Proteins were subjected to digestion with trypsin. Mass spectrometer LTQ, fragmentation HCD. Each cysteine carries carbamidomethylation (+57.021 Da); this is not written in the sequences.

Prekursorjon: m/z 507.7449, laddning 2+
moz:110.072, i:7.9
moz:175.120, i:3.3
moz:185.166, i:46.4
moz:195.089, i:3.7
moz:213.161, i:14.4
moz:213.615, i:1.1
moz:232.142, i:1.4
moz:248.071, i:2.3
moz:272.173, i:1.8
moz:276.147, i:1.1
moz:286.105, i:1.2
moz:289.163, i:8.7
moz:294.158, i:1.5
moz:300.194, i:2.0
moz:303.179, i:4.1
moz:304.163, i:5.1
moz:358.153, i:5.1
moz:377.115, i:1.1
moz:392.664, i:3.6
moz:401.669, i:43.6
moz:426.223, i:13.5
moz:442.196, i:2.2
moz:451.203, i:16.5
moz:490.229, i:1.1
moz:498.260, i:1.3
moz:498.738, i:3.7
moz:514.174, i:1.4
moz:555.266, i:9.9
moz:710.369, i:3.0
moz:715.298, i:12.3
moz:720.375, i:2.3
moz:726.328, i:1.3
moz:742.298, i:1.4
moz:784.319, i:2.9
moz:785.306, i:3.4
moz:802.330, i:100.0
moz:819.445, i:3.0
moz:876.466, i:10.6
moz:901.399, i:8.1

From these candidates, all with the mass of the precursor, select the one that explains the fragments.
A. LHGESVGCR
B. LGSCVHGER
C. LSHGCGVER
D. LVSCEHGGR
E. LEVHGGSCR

D
Per candidate, the matched b and y ions number 3 for A, 4 for B, 4 for C, 15 for D and 3 for E.

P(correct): 0.99
Marked peaks: 802.330 = y7; 185.166 = a2; 401.669 = y7^2; 451.203 = y8^2; 213.161 = b2; 426.223 = y4; 715.298 = y6; 555.266 = y5; 289.163 = y3; 901.399 = y8; 110.072 = imm H; 358.153 = y6^2; 195.089 = HG internal; 498.738 = prec-18^2; 392.664 = y7-18^2; 785.306 = y7-17; 175.120 = y1; 784.319 = y7-18; 248.071 = SC internal; 442.196 = y8-18^2; 300.194 = b3; 232.142 = y2; 514.174 = SCEH internal; 726.328 = b6; 213.615 = y4^2; 377.115 = SCE internal